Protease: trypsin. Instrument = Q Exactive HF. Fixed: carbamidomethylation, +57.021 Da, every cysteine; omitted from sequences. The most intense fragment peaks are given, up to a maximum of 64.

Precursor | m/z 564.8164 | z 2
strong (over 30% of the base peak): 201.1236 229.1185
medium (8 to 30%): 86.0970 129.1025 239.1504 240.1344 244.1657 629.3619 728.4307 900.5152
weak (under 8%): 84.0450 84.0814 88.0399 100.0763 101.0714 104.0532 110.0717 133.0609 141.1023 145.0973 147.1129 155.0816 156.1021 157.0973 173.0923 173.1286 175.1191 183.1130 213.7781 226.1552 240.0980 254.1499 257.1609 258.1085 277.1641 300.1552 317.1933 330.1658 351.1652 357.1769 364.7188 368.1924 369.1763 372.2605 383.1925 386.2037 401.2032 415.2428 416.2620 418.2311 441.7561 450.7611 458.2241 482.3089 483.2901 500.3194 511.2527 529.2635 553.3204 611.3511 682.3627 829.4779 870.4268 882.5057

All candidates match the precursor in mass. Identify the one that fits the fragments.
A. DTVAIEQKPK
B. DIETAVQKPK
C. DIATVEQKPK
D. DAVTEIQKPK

The answer is C, DIATVEQKPK.

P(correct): 99%
Fragment assignments: {"84.0450": "imm. E-H2O", "84.0814": "imm. K-NH3", "86.0970": "imm. L/I", "88.0399": "a1", "101.0714": "imm. Q", "129.1025": "y1-H2O", "145.0973": "internal-AT-CO", "147.1129": "y1", "155.0816": "internal-AT-H2O", "173.0923": "internal-AT", "201.1236": "a2", "226.1552": "y2-H2O", "229.1185": "b2", "240.0980": "internal-EQ-H2O", "244.1657": "y2", "257.1609": "internal-QK", "258.1085": "internal-EQ", "300.1552": "b3", "330.1658": "internal-TVE", "357.1769": "internal-VEQ", "364.7188": "y6²⁺", "368.1924": "internal-EQK-H2O", "372.2605": "y3", "383.1925": "b4-H2O", "386.2037": "internal-EQK", "401.2032": "b4", "415.2428": "y7²⁺", "441.7561": "y8-H2O²⁺", "450.7611": "y8²⁺", "458.2241": "internal-TVEQ", "482.3089": "y4-H2O", "483.2901": "y4-NH3", "500.3194": "y4", "611.3511": "y5-H2O", "629.3619": "y5", "728.4307": "y6", "829.4779": "y7", "882.5057": "y8-H2O", "900.5152": "y8"}